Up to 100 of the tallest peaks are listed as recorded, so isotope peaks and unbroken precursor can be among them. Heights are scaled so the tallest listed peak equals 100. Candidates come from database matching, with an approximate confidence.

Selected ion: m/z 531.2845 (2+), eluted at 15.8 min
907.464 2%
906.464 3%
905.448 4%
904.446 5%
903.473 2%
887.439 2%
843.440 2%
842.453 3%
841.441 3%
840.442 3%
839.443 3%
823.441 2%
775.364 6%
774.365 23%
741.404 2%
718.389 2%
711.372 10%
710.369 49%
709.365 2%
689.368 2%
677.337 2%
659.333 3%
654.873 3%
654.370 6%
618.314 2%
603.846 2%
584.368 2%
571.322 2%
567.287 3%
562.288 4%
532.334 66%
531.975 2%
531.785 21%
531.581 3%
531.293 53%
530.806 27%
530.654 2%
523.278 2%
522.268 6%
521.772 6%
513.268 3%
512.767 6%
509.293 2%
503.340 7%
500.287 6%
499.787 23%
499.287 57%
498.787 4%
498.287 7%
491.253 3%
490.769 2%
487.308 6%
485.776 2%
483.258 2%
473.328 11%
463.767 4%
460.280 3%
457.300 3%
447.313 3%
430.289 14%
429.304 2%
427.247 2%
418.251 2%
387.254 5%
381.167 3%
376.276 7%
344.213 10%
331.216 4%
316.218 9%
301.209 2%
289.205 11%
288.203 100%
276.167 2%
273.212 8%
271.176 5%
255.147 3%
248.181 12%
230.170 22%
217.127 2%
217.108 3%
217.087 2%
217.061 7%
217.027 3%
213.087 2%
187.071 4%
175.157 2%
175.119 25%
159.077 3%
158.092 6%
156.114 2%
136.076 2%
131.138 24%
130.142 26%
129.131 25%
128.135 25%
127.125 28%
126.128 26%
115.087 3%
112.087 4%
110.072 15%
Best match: [TMT6plex]-NM[Oxidation]APDLR (prob. 0.95)
Molecular formula: C41[13C]4H77N12[15N]O14S | Calculated mass: 1060.5538 Da | Matched intensity: 56% | Taxon: Rattus norvegicus | Measured neutral mass: 1060.554 Da
Fragment annotation: 112.087 -> immonium R-NH3, 126.128 -> reporter, 127.125 -> reporter, 128.135 -> reporter, 129.131 -> reporter, 130.142 -> reporter, 131.138 -> reporter, 158.092 -> y1-NH3, 175.119 -> y1, 230.170 -> whole tag, 271.176 -> y2-NH3, 288.203 -> y2, 289.205 -> y2+i, 316.218 -> a1, 344.213 -> b1, 427.247 -> b2-CH4SO, 483.258 -> y4-NH3, 491.253 -> b2, 498.287 -> b3-CH4SO, 499.287 -> p-CH4SO(2+), 499.787 -> p-CH4SO(2+)+i, 500.287 -> p-CH4SO(2+)+2i, 562.288 -> b3, 571.322 -> y5, 659.333 -> b4, 710.369 -> b5-CH4SO, 711.372 -> b5-CH4SO+i, 774.365 -> b5, 775.364 -> b5+i, 887.439 -> b6

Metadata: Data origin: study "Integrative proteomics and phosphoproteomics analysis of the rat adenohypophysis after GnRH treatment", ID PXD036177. The sample derives from Rattus norvegicus. Conditions of this sample: material: adenohypophysis; multiplexed conditions: negative control and GnRH (gonadorelin) treated. For digestion, trypsin was used. Note that the data were acquired on Q Exactive HF with HCD fragmentation.